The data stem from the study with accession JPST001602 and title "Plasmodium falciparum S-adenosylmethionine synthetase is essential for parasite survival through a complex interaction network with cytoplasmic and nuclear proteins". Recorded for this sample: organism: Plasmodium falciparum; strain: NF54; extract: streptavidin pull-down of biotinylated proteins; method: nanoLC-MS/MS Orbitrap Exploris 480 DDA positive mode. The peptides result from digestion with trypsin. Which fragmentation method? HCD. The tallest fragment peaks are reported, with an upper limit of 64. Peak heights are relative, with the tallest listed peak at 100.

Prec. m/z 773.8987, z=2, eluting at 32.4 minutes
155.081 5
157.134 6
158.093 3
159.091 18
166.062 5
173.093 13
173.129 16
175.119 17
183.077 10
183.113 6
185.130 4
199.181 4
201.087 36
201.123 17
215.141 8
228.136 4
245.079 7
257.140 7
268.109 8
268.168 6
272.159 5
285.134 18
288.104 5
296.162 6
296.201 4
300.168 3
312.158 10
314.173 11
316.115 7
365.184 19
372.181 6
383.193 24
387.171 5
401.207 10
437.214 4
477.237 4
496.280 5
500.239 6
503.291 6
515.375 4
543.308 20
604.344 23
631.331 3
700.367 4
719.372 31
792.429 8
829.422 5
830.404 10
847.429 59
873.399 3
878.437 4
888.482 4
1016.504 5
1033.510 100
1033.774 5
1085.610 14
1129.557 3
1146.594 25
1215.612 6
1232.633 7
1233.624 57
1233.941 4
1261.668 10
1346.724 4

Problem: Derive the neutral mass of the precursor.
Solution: First m/z − 1.00728, then × 2: 1545.783 Da.

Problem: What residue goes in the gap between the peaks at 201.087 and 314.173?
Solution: Between the peaks lies a gap of 113.086, matching leucine or isoleucine (L/I), for which the residue mass is 113.084.

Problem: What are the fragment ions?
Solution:
- int AI-CO, 157.134
- y1-NH3, 158.093
- imm(W), 159.091
- a2, 173.093
- int IS-CO, 173.129
- y1, 175.119
- b2-H2O, 183.077
- int IS-H2O, 183.113
- int AI, 185.130
- b2, 201.087
- int IS, 201.123
- int NI, 228.136
- int AIS, 272.159
- b3-H2O, 296.162
- b3, 314.173
- b4-H2O, 383.193
- b4, 401.207
- b5-H2O, 496.280
- y4, 503.291
- y5, 604.344
- b6, 700.367
- y6, 719.372
- y7-H2O, 829.422
- y7-NH3, 830.404
- y7, 847.429
- y8, 1033.510
- y9-NH3, 1129.557
- y9, 1146.594
- y10-H2O, 1215.612
- y10, 1233.624
- y11, 1346.724

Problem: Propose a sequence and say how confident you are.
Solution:
1) EAISLWQDTTNIR - 0.99